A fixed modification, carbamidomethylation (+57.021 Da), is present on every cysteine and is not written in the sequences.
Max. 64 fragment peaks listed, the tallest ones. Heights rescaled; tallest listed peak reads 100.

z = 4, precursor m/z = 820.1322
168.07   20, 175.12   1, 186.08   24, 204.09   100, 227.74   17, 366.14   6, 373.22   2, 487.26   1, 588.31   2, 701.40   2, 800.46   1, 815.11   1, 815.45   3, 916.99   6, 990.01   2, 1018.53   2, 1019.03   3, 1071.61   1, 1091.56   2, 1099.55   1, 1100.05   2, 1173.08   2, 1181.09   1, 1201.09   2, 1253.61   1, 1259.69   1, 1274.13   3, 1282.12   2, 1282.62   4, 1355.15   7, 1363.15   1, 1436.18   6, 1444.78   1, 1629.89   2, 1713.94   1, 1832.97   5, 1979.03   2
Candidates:
* GKAN[+1647.6132]STGTLVITNPTR (very likely, 90%)
Modifications: an N-glycan of composition HexNAc5Hex3Fuc1 on N4 | Chemical formula: C132H225N27O68 | Precursor mass error: +0.6 ppm | Intensity explained: 80% | Bonds covered: 9 of 15 | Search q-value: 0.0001 | Precursor neutral mass: 3276.500 Da | Order not shown by the fragments: G1-K2, A3-N4, S5-T6, G7-L9, P14-T15
Assignments:
- 175.12: y1
- 373.22: y3
- 487.26: y4
- 588.31: y5
- 701.40: y6
- 800.46: y7
- 1071.61: y10
- 1259.69: y12
- 1444.78: y14
- 168.07: HexNAc-2H2O oxonium
- 186.08: HexNAc-H2O oxonium
- 204.09: HexNAc oxonium
- 366.14: HexHexNAc oxonium
- 815.45: Y0(2+)
- 916.99: Y1(2+)
- 990.01: Y1+Fuc(2+)
- 1018.53: Y2(2+)
- 1091.56: Y2+Fuc(2+)
- 1099.55: Y3(2+)
- 1629.89: Y0
- 1832.97: Y1
- 1979.03: Y1+Fuc
- 1019.03: Y2(2+) M+1
- 1100.05: Y3(2+) M+1

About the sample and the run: Protease: trypsin. The experiment used HCD for fragmentation.